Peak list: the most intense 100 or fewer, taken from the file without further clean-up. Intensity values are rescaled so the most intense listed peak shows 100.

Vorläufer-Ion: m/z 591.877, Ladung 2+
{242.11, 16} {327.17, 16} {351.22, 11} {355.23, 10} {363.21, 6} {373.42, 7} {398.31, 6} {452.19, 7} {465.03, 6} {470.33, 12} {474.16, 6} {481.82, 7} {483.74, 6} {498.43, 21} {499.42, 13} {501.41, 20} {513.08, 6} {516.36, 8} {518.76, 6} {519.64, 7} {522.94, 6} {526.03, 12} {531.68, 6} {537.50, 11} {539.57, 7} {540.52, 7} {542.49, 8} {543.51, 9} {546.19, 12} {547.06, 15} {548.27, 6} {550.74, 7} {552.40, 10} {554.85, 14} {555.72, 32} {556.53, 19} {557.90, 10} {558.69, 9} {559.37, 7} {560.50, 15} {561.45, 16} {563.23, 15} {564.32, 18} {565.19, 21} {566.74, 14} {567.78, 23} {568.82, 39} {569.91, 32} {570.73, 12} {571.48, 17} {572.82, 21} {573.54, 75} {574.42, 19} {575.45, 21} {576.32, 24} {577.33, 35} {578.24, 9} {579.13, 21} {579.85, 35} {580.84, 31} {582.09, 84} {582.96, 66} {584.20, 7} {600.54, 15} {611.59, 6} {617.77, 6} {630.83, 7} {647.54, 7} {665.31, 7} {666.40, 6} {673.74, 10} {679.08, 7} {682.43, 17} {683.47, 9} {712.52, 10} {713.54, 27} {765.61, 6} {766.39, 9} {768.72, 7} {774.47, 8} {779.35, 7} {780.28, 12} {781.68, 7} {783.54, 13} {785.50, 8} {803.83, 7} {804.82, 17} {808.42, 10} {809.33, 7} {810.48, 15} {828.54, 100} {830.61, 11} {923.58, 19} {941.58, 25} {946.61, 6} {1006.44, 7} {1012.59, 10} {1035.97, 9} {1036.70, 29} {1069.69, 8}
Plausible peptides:
1. LGAIDIVQLLK, 99%
Modifications: none
Calculated monoisotopic mass: 1181.7384 Da
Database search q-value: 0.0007
From protein: Serine/threonine-protein kinase RIM15 (RIM15, P43565)
Observed mass: 1181.739 Da
Residues the ladder does not order: none
Interpreted peaks: 373.42 is y3, 501.41 is y4, 600.54 is y5, 713.54 is y6, 828.54 is y7, 941.58 is y8, 1012.59 is y9, 1069.69 is y10, 242.11 is b3, 355.23 is b4, 470.33 is b5, 682.43 is b7, 810.48 is b8, 923.58 is b9, 1036.70 is b10, 452.19 is b5-18, 327.17 is a4, 683.47 is b7 13C

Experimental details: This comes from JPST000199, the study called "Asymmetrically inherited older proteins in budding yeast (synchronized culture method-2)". Sample species: Saccharomyces cerevisiae. Experimental condition: run type: fraction series; material: mother cells; time: one synchronized cell cycle from virgin G1 cells; fraction: 11. Digestion protease: trypsin. The data come from LTQ Orbitrap. MS2 resolution: low (0.5 m/z tolerance).